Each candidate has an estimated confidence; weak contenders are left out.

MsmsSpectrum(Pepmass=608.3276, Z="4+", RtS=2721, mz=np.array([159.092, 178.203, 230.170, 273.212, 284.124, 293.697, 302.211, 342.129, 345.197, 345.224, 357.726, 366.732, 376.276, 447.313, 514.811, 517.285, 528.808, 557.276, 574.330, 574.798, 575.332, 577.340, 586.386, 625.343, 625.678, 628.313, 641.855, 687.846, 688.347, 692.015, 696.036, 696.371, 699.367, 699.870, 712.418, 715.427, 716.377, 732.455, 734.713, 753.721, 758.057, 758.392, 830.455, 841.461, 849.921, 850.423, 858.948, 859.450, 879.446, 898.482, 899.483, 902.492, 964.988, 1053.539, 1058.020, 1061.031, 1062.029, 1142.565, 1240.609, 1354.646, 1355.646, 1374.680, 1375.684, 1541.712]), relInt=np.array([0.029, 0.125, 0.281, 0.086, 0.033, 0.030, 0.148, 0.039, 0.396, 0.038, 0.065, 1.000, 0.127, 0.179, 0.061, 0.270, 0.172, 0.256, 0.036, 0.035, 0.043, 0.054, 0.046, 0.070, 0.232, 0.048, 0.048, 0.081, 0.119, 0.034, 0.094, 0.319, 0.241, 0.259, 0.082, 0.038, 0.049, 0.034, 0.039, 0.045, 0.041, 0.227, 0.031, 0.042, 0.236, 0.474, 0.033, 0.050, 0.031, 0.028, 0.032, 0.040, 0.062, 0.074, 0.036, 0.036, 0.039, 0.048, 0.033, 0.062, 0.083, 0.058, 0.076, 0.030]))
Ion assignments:
366.732: y4++
850.423: b11++ isotope
345.197: b1
230.170: cleaved tag
517.285: y6++
699.870: b9++ isotope
557.276: b3
699.367: b9++
849.921: b11++
447.313: y2
528.808: b6++
302.211: y3++
376.276: y1
688.347: y9++ isotope
696.036: y14+++
712.418: int PDAAK(tmt)
687.846: y9++
1375.684: y9 isotope
625.343: y12+++
357.726: y4-H2O++
1374.680: y9
577.340: b7++
628.313: b4
641.855: b8++
586.386: y3-NH3
342.129: int PED
715.427: y4-NH3
574.798: y7++
732.455: y4
284.124: int PDA
830.455: y5-NH3
293.697: y3-NH3++
159.092: imm. W
Putative IDs:
- (tmt)-DPDAAK(tmt)PEDWDERAK(tmt) [99%]
Theoretical neutral mass: 2429.2795 Da; Precursor mass error: +0.7 ppm; Cleavages seen: 11 of 14; Source protein: Calreticulin (Calr, P14211); Residues: 210-224; Taxon: Mus musculus; Measured neutral mass: 2429.281 Da; Order not shown by the fragments: P2-D3, A5-K6, W10-D11

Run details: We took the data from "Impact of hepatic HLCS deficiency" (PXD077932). The sample was taken from Mus musculus. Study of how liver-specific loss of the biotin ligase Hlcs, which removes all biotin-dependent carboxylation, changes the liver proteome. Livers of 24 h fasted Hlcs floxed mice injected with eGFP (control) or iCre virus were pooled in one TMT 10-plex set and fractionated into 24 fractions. Cleavage enzyme: trypsin. Data were collected with HCD fragmentation on Orbitrap Fusion Lumos.